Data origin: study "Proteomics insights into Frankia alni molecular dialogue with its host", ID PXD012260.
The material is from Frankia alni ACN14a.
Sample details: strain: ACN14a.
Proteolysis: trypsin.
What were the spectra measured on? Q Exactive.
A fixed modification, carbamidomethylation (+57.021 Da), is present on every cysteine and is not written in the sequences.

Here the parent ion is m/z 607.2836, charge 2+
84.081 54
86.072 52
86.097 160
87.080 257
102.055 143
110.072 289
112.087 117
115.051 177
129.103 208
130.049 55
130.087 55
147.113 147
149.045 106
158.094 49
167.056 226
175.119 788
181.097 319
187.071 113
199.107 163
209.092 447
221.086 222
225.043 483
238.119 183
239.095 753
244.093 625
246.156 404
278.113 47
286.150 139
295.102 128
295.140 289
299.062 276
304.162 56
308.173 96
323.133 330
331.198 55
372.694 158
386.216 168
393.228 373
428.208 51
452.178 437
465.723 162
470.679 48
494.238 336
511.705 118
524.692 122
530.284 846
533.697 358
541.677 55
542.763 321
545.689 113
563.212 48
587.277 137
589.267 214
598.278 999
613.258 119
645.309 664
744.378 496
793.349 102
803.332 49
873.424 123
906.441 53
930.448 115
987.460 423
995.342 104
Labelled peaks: 175.12 = y1 +R | 246.16 = y2 +A | 393.23 = y3 +F | 530.28 = y4 +H | 645.31 = y5 +D | 744.38 = y6 +V | 372.69 = y6^2 | 873.42 = y7 +E | 930.45 = y8 +G | 465.72 = y8^2 | 987.46 = y9 +G | 494.24 = y9^2 | 542.76 = y10^2 +P | 158.09 = y1-NH3 | 428.21 = y7-H2O^2 | 209.09 = b2-H2O | 323.13 = b4-H2O | 452.18 = b5-H2O | 803.33 = b8-H2O | 102.06 = a1 | 199.11 = a2 | 598.28 = parent-H2O^2 | 115.05 = internal GG | 187.07 = internal GE | 244.09 = internal GGE | 110.07 = H immonium | 112.09 = R-NH3 immonium
Proposed peptide: EPGGEVDHFAR
Probability correct: 99%
Monoisotopic mass: 1212.5523 Da | Precursor error: +0.2 ppm | Matched intensity: 60% | Backbone bonds with an ion: 10 of 10 | Source protein: Polyphosphate kinase (ppk, Q0RDL0) | Observed mass: 1212.553 Da | Order not shown by the fragments: none